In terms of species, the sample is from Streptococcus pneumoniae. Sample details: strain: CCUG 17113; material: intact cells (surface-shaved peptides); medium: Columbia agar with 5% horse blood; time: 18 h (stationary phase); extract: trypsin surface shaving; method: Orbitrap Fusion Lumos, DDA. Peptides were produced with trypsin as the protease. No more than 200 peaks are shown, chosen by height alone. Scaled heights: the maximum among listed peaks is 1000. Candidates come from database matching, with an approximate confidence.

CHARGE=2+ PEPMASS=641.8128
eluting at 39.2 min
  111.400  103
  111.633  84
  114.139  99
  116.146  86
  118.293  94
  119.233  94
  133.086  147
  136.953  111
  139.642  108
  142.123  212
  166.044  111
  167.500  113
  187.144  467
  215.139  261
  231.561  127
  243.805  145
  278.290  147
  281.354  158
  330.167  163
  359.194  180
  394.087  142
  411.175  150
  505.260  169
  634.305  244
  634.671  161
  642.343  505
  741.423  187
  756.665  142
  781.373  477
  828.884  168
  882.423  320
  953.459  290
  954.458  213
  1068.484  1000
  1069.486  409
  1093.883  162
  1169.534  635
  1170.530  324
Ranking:
1. ITDATFEQETK [0.99]
Chemical formula: C55H87N13O22; Monoisotopic mass: 1281.6089 Da; Intensity explained: 59%; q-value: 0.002; Precursor neutral mass: 1281.611 Da
Interpreted peaks: 187.144 -> a2, 215.139 -> b2, 330.167 -> b3, 359.194 -> y3-H2O, 505.260 -> y4, 634.305 -> y5, 781.373 -> y6, 882.423 -> y7, 953.459 -> y8, 954.458 -> y8 M+1, 1068.484 -> y9, 1069.486 -> y9 M+1, 1169.534 -> y10, 1170.530 -> y10 M+1